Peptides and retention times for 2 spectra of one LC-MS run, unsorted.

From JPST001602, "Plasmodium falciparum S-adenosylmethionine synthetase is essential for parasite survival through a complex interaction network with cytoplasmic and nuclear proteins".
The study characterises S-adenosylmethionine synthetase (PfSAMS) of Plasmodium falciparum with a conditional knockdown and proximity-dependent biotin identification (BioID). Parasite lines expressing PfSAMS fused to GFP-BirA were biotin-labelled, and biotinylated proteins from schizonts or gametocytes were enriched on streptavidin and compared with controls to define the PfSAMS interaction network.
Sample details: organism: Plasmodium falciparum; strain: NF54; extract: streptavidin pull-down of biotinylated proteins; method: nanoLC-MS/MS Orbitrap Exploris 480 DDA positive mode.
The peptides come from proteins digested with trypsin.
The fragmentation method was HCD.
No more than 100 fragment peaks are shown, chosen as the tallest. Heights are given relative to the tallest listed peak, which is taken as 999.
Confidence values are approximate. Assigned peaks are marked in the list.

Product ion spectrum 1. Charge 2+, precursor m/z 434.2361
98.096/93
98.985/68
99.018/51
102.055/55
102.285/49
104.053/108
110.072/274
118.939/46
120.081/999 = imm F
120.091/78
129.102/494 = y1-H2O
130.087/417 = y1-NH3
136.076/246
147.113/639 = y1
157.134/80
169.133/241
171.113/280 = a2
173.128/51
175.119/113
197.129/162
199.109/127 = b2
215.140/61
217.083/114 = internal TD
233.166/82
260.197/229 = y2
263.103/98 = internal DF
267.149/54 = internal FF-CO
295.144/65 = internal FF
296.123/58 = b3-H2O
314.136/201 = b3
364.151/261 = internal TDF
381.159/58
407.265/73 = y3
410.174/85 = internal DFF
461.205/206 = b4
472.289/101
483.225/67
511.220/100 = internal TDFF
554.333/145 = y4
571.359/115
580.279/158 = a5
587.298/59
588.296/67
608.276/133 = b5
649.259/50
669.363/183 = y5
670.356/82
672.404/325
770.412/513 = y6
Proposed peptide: PTDFFIK
How sure: firm
Alternatives: none in contention
RT: 28.7 min

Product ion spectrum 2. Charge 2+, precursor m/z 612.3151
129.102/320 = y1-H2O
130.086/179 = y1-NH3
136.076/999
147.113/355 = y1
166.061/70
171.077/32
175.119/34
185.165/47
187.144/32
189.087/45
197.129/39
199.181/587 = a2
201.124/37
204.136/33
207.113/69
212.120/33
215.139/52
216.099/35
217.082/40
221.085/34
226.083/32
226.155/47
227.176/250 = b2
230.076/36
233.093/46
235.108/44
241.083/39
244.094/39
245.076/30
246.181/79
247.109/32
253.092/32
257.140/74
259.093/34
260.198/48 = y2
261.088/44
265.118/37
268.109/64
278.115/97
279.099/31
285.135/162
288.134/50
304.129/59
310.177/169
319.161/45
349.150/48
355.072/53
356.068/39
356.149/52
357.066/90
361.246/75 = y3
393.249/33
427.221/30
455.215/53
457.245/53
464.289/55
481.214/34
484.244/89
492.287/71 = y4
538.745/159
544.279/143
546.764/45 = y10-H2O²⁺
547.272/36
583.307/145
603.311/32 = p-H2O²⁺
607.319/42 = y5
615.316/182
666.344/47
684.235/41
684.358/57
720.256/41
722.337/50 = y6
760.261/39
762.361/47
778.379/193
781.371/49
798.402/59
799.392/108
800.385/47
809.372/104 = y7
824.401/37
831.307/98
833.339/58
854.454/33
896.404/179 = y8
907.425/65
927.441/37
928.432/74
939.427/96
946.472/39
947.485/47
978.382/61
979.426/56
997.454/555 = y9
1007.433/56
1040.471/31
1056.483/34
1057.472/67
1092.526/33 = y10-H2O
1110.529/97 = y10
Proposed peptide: ILTSSDDMTIK
How sure: firm
Alternatives: none in contention
RT: 24.2 min